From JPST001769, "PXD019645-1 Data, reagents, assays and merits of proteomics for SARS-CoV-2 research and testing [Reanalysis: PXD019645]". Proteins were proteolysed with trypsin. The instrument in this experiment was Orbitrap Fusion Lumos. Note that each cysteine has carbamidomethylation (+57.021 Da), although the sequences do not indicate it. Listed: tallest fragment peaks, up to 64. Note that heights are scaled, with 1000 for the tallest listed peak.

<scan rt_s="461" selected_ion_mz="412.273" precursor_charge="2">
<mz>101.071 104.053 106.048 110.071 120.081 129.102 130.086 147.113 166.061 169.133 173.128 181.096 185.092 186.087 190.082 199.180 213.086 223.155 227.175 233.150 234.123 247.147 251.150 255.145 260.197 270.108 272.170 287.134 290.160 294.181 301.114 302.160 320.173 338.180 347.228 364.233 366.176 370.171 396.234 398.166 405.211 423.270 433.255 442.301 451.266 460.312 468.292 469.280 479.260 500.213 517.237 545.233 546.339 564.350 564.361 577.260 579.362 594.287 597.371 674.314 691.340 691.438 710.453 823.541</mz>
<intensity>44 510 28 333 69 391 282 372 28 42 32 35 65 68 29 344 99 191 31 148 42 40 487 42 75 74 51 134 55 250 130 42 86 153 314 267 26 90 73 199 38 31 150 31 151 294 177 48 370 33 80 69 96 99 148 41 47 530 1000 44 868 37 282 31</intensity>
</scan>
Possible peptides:
1) LLHLSLK 55%
2) ILHSLLK 45%
More than one peptide fits the precursor and some of the fragments.
Ion assignments for the first candidate: y5 597.371, y1-H2O 129.102, y1 147.113, a2 199.180, H immonium 110.071, y3 347.228, y4 460.312, y1-NH3 130.086, y6 710.453, b3 364.233, internal HLS 338.180, internal LHLS 451.266, b5 564.350, b5-H2O 546.339, internal HLS-H2O 320.173, y2 260.197, y5-H2O 579.362, b2 227.175, y4-H2O 442.301, parent 823.541